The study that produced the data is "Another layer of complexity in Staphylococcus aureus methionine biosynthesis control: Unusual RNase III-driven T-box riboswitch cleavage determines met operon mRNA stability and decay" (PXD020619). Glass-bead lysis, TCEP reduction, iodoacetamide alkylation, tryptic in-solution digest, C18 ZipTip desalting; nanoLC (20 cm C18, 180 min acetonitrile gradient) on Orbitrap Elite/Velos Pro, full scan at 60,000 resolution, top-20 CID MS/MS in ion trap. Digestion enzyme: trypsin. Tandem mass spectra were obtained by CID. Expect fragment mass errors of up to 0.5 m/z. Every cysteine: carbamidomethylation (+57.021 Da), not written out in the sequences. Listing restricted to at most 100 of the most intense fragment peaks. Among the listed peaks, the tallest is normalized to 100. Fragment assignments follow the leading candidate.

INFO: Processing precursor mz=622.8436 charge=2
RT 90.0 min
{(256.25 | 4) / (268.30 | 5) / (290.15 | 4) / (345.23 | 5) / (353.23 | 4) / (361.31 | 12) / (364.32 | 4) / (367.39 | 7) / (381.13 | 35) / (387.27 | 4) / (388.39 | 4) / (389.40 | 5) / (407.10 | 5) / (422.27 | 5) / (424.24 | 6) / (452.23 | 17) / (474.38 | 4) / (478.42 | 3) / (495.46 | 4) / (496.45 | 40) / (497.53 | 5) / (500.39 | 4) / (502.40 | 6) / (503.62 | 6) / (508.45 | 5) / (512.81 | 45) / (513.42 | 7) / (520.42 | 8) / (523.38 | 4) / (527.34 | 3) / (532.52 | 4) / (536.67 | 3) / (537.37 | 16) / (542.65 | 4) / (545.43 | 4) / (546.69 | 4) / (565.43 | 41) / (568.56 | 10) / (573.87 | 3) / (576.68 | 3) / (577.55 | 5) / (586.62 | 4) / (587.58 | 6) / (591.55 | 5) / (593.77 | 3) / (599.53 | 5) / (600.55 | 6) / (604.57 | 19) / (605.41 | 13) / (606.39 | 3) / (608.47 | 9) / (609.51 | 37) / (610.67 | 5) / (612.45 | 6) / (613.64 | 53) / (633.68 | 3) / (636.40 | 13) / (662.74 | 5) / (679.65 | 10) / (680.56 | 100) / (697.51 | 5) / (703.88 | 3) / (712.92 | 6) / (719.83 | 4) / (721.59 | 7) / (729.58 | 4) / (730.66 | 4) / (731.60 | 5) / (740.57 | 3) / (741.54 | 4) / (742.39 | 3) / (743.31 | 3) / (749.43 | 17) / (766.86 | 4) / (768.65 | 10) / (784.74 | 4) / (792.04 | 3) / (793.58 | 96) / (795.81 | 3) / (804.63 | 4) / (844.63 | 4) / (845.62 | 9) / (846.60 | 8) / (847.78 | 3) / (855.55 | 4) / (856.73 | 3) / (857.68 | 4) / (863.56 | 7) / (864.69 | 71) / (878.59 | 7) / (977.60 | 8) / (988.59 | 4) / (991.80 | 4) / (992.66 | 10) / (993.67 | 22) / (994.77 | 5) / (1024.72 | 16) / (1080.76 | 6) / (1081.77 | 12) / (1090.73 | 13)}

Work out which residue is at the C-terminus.
Lysine (K).

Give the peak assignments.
[(268.30, "y2"), (367.39, "y3"), (496.45, "y4"), (609.51, "y5"), (680.56, "y6"), (793.58, "y7"), (864.69, "y8"), (1024.72, "y9"), (512.81, "y9(2+)"), (1081.77, "y10"), (381.13, "b3"), (452.23, "b4"), (565.43, "b5"), (636.40, "b6"), (749.43, "b7"), (878.59, "b8"), (977.60, "b9"), (1090.73, "b10"), (478.42, "y4-H2O"), (591.55, "y5-H2O"), (353.23, "a3"), (424.24, "a4"), (537.37, "a5"), (613.64, "p-H2O(2+)"), (497.53, "y4 13C"), (610.67, "y5 13C")]

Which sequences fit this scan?
YGCALAIEVLK(+8.01) [near certain]

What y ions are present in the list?
y2, y3, y4, y5, y6, y7, y8, y9 and y10.